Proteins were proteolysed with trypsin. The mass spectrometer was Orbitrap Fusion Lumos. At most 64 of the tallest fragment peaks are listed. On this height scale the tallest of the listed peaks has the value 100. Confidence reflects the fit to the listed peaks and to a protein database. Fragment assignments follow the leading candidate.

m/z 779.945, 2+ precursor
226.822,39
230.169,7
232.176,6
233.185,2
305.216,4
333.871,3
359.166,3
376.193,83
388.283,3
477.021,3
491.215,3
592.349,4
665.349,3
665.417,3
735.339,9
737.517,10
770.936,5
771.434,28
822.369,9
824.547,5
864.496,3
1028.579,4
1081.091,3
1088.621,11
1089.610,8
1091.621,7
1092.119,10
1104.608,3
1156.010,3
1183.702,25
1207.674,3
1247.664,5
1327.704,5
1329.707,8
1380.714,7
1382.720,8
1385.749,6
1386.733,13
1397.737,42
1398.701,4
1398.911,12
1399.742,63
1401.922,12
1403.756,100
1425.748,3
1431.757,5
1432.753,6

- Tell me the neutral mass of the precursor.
  Using (m/z − 1.00728) × 2, the mass is 1557.875 Da.

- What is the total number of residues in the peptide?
  Peptide length = 9 residues.

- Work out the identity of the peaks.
  376.193 [y4] | 491.215 [y5 +D] | 735.339 [y7 +PF] | 822.369 [y8 +S] | 737.517 [b1 +[TMTpro]-K[TMTpro]] | 824.547 [b2 +S] | 1183.702 [b5 +PFD] | 592.349 [b5^2] | 359.166 [y4-NH3] | 770.936 [parent-H2O^2] | 771.434 [parent-NH3^2] | 305.216 [cleaved tag]

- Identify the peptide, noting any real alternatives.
  [TMTpro]-K[TMTpro]SPFDSGGR
Probability correct: 0.95

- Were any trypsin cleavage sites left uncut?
  1, C-terminal to K1.